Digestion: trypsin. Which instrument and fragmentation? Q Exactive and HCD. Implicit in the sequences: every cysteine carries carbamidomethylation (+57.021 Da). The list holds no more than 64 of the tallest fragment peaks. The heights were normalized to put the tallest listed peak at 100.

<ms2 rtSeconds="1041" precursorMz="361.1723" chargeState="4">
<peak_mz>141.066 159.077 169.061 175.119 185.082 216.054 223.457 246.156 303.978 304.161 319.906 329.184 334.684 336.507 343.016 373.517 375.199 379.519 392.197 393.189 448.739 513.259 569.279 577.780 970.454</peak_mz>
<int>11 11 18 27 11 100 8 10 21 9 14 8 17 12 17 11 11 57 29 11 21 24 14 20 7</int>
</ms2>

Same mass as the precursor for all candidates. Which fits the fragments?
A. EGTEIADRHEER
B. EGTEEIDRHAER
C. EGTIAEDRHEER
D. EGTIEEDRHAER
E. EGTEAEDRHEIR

Option: B; peptide: EGTEEIDRHAER. The b and y ion matches total 4 for A, 9 for B, 3 for C, 7 for D and 3 for E.

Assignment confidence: 99%
Peak assignments: 159.077 a2, 169.061 b2-H2O, 175.119 y1, 223.457 y5^3, 304.161 y2, 334.684 y5^2, 375.199 y3, 392.197 y6^2, 448.739 y7^2, 513.259 y8^2, 577.780 y9^2